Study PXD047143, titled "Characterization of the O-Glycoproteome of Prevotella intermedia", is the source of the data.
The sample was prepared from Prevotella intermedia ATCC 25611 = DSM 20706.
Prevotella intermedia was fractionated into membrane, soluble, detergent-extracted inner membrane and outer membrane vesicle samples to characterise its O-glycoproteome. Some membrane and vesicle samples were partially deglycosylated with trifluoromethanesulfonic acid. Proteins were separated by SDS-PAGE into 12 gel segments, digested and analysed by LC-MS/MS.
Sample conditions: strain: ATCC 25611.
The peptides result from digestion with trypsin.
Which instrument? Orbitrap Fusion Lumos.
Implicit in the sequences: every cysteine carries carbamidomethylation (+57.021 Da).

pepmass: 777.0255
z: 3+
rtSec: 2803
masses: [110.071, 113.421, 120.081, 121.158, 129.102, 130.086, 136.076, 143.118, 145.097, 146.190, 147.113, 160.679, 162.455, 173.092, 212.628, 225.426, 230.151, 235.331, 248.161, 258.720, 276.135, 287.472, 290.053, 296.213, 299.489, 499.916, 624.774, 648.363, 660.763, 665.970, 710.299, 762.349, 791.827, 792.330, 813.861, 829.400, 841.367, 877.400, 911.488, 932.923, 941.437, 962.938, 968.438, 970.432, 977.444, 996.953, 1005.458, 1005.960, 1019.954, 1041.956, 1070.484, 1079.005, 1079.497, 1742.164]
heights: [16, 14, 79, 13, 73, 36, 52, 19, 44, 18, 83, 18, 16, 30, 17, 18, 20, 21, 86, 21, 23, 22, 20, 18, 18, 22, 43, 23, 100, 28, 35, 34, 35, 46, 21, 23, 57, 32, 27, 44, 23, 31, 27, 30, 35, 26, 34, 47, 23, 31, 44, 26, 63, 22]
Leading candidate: TAFQQNYNLSDVYVLGTETK, carrying a calcium ion in place of two protons (+37.947 Da) at an undetermined site (tentative)
Neutral mass: 2328.055 Da
Assigned peaks:
147.113 y1+ +K
248.161 y2+ +T
648.363 y6+
877.400 y15++
941.437 y16++ +Q
1005.458 y17++ +Q
1079.005 y18++ +F
173.092 b2+ +TA
129.102 y1-H2O+
130.086 y1-NH3+
230.151 y2-H2O+
932.923 y16-NH3++
996.953 y17-NH3++
1070.484 y18-NH3++
145.097 a2+
120.081 imm(F)
136.076 imm(Y)
1005.960 y17++ 13C